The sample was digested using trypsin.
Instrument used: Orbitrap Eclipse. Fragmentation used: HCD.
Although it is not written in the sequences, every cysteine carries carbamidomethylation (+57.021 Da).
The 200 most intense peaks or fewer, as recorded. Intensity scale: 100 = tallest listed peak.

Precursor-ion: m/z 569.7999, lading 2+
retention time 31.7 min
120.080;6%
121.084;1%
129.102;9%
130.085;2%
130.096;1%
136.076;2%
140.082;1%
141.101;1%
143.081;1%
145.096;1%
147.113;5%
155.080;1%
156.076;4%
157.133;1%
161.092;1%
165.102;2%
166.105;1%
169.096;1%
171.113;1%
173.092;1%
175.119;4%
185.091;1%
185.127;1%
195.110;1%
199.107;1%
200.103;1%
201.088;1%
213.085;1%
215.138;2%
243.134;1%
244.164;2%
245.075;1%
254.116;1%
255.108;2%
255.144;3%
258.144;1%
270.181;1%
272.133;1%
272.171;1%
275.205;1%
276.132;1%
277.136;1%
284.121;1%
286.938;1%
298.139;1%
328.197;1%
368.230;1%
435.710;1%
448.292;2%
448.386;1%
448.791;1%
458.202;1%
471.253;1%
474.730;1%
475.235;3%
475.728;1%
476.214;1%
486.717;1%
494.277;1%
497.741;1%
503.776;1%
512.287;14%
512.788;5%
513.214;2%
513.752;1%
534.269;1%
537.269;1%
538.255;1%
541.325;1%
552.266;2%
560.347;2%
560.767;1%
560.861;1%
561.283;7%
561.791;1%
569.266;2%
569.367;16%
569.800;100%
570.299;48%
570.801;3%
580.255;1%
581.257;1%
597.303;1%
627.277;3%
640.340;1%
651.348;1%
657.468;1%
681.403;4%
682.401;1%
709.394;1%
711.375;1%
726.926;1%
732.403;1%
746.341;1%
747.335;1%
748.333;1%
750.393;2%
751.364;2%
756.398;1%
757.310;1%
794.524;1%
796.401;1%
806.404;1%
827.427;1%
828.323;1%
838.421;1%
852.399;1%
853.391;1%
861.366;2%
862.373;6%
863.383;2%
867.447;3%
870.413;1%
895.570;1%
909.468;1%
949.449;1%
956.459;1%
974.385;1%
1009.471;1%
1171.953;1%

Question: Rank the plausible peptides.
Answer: DRGEPLQAPR
Estimated probability: 0.95
Other contenders: nothing close

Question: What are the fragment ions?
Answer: 175.119 -> y1 | 255.108 -> b2-NH3 | 255.144 -> y2-NH3 | 272.133 -> b2 | 272.171 -> y2 | 458.202 -> b4 | 503.776 -> y9-NH3(2+) | 512.287 -> y9(2+) | 512.788 -> y9(2+) isotope | 561.283 -> parent-NH3(2+) | 569.800 -> parent(2+) | 570.299 -> parent(2+) isotope | 570.801 -> parent(2+) 2nd isotope | 681.403 -> y6 | 682.401 -> y6 isotope | 796.401 -> b7 | 867.447 -> b8

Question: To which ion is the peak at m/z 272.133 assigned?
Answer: m/z 272.133 = b2; the first 2 residues (DR), charge 1+.